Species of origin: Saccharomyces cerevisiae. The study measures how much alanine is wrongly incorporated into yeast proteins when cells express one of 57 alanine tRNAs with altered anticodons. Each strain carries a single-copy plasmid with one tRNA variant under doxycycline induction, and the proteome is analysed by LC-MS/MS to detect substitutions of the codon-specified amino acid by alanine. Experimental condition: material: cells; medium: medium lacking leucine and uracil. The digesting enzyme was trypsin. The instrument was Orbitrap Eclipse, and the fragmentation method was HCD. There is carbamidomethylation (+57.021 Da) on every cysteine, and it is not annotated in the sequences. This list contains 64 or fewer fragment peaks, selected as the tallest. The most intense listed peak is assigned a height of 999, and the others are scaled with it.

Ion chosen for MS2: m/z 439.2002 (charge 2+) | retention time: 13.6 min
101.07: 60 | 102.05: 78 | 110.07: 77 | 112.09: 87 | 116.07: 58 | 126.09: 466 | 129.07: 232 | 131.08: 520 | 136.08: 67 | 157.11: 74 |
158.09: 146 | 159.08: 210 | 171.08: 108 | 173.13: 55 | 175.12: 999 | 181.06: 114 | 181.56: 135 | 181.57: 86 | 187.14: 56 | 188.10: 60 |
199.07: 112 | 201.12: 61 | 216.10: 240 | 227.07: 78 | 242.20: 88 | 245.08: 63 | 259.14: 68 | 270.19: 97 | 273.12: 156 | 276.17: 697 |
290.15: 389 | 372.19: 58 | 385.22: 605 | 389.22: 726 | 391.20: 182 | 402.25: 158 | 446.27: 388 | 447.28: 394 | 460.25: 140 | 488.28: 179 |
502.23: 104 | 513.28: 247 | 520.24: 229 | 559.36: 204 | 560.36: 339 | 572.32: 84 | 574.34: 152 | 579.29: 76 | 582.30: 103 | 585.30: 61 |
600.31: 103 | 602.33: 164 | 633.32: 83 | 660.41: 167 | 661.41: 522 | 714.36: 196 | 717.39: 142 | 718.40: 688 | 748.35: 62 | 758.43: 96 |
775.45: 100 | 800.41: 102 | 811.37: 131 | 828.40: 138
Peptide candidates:
* EDLEDTR, confident
Chemical formula: C34H56N10O17 | Theoretical neutral mass: 876.3825 Da | Matched intensity: 23% | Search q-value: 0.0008 | From protein: Serine/arginine (SR)-type shuttling mRNA binding protein GBP2 (GBP2, P25555) | Protein positions: 310-316 | Observed mass: 876.386 Da | Order not fixed by the main ion series: none
Peak identities: 175.12 y1, 276.17 y2, 391.20 y3, 520.24 y4, 633.32 y5, 748.35 y6, 245.08 b2, 157.11 y1-18, 158.09 y1-17, 259.14 y2-17, 502.23 y4-18, 227.07 b2-18, 102.05 a1, 112.09 Imm-R-17